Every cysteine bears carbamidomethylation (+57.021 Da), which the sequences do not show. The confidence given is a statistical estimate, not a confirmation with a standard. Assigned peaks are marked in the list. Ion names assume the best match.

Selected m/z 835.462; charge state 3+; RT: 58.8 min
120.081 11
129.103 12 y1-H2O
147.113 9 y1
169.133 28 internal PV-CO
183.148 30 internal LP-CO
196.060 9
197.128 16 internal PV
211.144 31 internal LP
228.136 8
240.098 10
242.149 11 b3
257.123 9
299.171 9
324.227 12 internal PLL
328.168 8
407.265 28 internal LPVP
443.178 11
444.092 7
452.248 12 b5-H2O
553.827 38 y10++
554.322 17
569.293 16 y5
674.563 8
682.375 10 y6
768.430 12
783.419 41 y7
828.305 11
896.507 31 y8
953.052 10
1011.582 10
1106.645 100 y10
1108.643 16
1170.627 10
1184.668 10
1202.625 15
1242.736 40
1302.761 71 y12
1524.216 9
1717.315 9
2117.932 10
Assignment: GAILN[Deamidated]ISSGSGMLPVPLLTIYSATK (high)
Molecular formula: C113H190N26O35S
Calculated monoisotopic mass: 2503.3608 Da
Matched intensity: 65%
Cleavages seen: 8 of 24
Protein's organism: Homo sapiens
Neutral mass: 2503.364 Da
Order taken from the database: G1-I3, L4-L13, P14-V15, P16-L17, Y21-T24

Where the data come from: Taxonomy: Homo sapiens. Protease used: trypsin. Peptide fragmentation: HCD.